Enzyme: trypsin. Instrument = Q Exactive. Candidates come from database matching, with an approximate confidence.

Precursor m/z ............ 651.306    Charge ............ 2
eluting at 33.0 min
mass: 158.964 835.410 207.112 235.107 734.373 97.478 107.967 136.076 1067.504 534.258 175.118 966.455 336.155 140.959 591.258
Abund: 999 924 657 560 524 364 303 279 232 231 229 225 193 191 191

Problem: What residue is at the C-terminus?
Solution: Arginine, i.e. R.

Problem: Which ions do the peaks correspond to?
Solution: 835.410 -> y7+ | 207.112 -> a2+ | 235.107 -> b2+ | 734.373 -> y6+ | 136.076 -> imm. Y | 1067.504 -> y9+ | 534.258 -> y9++ | 175.118 -> y1+ | 966.455 -> y8+ | 336.155 -> b3+

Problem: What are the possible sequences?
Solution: YATMTGHHVER
Assignment confidence: 0.99
Alternative assignments: none

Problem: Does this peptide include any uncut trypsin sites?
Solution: There are none.

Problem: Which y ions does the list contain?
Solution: y1, y6, y7, y8 and y9.

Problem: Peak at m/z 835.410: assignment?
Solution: At m/z 835.410: y7+, corresponding to the last 7 residues (TGHHVER), charge 1+.